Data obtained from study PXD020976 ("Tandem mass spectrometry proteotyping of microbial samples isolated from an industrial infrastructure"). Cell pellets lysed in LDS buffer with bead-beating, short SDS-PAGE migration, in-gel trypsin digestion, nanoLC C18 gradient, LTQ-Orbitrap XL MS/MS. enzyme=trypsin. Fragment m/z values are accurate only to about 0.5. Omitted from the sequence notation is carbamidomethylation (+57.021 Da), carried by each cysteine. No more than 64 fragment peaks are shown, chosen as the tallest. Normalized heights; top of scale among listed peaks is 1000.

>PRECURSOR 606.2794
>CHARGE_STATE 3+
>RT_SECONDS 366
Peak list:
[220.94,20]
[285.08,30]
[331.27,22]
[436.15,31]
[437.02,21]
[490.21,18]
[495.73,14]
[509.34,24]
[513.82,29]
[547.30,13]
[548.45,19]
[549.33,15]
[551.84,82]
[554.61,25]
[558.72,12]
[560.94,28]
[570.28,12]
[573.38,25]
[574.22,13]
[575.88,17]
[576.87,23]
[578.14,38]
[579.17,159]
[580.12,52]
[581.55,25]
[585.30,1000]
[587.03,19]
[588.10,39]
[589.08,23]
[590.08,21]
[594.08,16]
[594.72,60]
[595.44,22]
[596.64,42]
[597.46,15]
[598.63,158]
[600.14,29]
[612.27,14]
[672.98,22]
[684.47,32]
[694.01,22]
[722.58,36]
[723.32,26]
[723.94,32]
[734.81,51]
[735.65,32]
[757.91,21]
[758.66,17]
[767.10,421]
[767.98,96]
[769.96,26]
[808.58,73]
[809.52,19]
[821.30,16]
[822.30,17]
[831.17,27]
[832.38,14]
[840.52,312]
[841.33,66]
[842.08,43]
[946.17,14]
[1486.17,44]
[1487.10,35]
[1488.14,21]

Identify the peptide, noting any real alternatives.
HM[Oxidation]STGESAEAVAPSDRR
Match probability: 0.99

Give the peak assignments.
285.08 (b2); 331.27 (y2); 436.15 (y8 2+); 509.34 (b10 2+); 585.30 (b12-H2O 2+); 672.98 (y13 2+); 723.32 (y14 2+); 734.81 (b15-H2O 2+); 757.91 (y15-H2O 2+); 767.10 (y15 2+); 840.52 (y16 2+)

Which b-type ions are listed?
b2 and b10.

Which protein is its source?
Class I poly(R)-hydroxyalkanoic acid synthase (phaC, A0A9Q2C0E2, Ralstonia pickettii), residues 93 to 109 (other genes whose proteins hold it: 2).